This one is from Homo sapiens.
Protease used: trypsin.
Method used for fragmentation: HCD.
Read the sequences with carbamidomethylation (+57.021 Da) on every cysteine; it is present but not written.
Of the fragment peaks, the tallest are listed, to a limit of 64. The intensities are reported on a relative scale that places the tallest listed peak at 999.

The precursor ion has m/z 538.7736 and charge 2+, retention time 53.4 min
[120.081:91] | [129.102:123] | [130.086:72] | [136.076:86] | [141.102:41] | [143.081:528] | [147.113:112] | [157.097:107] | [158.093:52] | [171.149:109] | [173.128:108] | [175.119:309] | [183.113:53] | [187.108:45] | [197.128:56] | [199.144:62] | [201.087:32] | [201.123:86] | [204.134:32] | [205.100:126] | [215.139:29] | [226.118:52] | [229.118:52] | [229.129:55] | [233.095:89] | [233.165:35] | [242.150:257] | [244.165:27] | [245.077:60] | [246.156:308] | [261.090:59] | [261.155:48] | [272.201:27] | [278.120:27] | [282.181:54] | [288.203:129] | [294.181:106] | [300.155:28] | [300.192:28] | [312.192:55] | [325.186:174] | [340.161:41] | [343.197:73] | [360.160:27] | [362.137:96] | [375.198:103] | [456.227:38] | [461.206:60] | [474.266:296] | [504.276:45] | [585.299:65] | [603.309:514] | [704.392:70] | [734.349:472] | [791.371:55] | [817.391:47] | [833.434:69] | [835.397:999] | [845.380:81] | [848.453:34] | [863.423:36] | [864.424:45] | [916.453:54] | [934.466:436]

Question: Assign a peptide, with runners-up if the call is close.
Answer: [+43.0058]-VVTMEVEAR 0.99

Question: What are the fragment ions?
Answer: 143.081 -> b1; 158.093 -> y1-NH3; 173.128 -> int(VT-CO); 175.119 -> y1; 183.113 -> int(VT-H2O); 201.087 -> int(EA); 201.123 -> int(VT); 205.100 -> int(TM-CO); 229.118 -> int(EV); 229.129 -> y2-NH3; 233.095 -> int(TM); 242.150 -> b2; 246.156 -> y2; 261.090 -> int(ME); 300.155 -> int(VEA); 325.186 -> b3-H2O; 343.197 -> b3; 360.160 -> int(MEV); 362.137 -> int(TME); 375.198 -> y3; 456.227 -> b4-H2O; 461.206 -> int(VTME); 474.266 -> y4; 585.299 -> y5-H2O; 603.309 -> y5; 734.349 -> y6; 817.391 -> y7-H2O; 835.397 -> y7; 916.453 -> y8-H2O; 934.466 -> y8